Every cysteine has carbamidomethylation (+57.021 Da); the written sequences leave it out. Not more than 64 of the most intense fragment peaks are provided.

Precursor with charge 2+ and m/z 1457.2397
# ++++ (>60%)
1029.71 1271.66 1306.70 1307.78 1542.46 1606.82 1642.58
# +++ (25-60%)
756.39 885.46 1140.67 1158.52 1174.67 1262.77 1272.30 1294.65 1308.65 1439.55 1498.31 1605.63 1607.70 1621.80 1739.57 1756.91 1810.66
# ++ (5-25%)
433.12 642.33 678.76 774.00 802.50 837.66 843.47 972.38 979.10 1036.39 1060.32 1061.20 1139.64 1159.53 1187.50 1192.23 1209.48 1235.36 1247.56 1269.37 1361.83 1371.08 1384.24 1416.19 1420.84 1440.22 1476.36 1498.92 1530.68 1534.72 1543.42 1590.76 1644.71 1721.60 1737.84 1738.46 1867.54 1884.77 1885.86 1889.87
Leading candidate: ADLNTITESSAALQNLIEGSEPILEER
Estimated confidence: 90%
Modifications: none
Elemental formula: C123H205N33O48
Calculated monoisotopic mass: 2912.4615 Da
Precursor mass error: +1.2 ppm
Cleavages seen: 10 of 26
Protein's organism: Homo sapiens
Measured neutral mass: 2912.465 Da
Order not fixed by the main ion series: A1-A11, L13-Q14, N15-L16, P22-L24, E25-R27
Peak annotations: 433.12 is y3; 756.39 is y6; 885.46 is y7; 972.38 is y8; 1029.71 is y9; 1158.52 is y10; 1271.66 is y11; 1498.92 is y13; 1810.66 is y16; 1174.67 is b12; 1642.58 is b16; 1884.77 is b18; 642.33 is y5-NH3; 1737.84 is b17-H2O; 1159.53 is y10 iso1; 1885.86 is b18 iso1

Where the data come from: Taxonomy: Homo sapiens. Proteins were digested with trypsin. Low-resolution MS/MS; allow 0.5 m/z on fragment masses.